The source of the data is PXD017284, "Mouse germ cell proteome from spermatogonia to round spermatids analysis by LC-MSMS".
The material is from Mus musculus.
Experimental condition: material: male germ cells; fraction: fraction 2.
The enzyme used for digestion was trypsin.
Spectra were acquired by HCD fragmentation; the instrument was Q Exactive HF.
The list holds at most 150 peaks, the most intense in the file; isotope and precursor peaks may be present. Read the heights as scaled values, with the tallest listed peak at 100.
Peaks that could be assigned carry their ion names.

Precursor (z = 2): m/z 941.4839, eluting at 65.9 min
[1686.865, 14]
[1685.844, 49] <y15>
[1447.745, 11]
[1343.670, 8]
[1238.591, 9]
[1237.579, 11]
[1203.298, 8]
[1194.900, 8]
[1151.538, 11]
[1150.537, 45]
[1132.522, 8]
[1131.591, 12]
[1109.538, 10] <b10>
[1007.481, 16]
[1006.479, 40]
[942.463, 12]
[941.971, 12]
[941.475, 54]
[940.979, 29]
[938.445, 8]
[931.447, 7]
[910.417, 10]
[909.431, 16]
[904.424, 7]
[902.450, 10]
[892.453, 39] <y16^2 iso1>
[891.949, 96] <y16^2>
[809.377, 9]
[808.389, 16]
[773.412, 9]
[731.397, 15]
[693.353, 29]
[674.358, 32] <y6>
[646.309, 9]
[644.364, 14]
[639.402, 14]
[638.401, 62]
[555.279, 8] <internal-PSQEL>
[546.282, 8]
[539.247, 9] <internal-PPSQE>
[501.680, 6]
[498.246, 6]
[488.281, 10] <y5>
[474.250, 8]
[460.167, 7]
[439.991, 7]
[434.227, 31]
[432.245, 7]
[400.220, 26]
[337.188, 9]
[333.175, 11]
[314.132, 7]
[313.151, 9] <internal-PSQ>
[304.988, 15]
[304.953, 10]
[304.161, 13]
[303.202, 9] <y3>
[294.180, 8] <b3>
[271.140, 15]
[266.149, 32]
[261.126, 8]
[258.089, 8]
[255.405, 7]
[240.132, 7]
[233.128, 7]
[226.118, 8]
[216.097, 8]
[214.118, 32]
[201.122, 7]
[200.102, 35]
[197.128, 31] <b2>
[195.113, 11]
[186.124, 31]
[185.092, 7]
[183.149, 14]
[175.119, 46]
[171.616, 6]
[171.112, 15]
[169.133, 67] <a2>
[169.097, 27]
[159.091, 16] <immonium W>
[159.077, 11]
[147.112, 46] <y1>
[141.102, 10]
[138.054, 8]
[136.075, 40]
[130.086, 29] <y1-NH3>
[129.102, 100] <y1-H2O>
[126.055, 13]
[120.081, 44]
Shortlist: {"VPPSQELTQEVWGQGVK": 0.99}
Calculated mass: 1880.9632 Da | Error: -5.3 ppm | Matched intensity: 33% | Backbone bonds with an ion: 8 of 16 | Protein match: TATA box-binding protein-associated factor RNA polymerase I subunit C (Taf1c, Q6PDZ2) | Residues: 760-776 | Observed mass: 1880.953 Da | Order taken from the database: S4-E10, G13-Q14, G15-V16